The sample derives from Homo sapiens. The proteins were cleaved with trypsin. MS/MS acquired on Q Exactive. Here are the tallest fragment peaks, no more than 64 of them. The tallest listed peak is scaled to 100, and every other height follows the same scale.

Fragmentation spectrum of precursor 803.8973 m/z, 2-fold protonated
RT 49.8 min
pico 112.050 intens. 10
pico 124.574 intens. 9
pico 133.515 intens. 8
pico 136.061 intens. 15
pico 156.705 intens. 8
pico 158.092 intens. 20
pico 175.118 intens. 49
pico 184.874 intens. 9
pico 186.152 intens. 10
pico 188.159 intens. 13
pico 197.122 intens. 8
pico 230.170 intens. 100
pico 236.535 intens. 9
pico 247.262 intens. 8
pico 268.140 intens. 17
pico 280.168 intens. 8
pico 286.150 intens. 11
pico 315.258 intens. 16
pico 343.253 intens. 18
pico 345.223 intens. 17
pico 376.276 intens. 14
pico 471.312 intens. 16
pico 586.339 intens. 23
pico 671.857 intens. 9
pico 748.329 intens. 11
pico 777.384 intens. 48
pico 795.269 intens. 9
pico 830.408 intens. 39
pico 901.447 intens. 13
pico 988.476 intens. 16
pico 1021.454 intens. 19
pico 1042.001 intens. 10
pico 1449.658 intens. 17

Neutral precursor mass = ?
Computed: 1605.780 Da. Method: (m/z − 1.00728) × 2.

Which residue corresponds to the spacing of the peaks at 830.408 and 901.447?
Peak-to-peak difference 71.039; matches alanine (A), residue mass 71.037.

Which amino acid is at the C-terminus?
R, arginine.

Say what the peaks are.
* 158.09 = y1-NH3
* 175.12 = y1
* 230.17 = tag ion
* 286.15 = y2-NH3
* 315.26 = a1
* 343.25 = b1
* 471.31 = b2
* 586.34 = b3
* 777.38 = y7
* 830.41 = b5
* 901.45 = b6
* 988.48 = b7
* 1021.45 = y9

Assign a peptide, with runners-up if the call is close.
(+229.16)-LQDEDASSTQQR - firm

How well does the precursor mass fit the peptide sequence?
The calculated m/z is 803.8971, so the error is +0.2 ppm.

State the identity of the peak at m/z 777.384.
The ion at m/z 777.384 is y7, corresponding to the last 7 residues (ASSTQQR), charge 1+.

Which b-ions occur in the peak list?
b1, b2, b3, b5, b6 and b7.